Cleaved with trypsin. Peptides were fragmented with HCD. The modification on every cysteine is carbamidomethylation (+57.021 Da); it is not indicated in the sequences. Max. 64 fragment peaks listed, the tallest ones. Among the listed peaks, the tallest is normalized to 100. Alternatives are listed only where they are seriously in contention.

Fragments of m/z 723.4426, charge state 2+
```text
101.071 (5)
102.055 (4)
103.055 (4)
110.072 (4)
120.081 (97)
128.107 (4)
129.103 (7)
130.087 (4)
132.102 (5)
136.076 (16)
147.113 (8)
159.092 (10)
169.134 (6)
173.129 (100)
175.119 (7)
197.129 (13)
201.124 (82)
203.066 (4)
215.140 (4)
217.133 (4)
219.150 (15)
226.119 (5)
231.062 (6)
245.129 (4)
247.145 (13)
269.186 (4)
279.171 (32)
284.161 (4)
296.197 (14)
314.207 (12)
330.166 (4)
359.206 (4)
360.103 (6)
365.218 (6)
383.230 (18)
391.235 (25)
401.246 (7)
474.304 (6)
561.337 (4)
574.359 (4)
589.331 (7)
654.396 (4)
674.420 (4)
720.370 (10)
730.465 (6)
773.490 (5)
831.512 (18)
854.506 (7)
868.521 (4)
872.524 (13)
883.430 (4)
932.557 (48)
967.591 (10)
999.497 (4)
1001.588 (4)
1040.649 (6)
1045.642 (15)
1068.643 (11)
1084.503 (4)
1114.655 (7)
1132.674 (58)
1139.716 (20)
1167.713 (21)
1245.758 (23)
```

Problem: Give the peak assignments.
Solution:
mz,ion
132.102,y1 +L
279.171,y2 +F
574.359,y5 +PVV
730.465,y6 +R
831.512,y7 +T
932.557,y8 +T
1045.642,y9 +L
1132.674,y10 +S
1245.758,y11 +I
201.124,b2 +SI
314.207,b3 +I
872.524,b8
1068.643,b10 +PV
1167.713,b11 +V
1114.655,y10-H2O
296.197,b3-H2O
383.230,b4-H2O
854.506,b8-H2O
173.129,a2
1040.649,a10
1139.716,a11
169.134,int. PV-CO
197.129,int. PV
215.140,int. LT
219.150,int. VF-CO
247.145,int. VF
359.206,int. TTR
120.081,F immonium

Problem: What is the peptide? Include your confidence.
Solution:
  SIISLTTRPVVFL - confident

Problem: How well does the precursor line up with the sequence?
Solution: The deviation from the calculated m/z of 723.4400 is +3.7 ppm.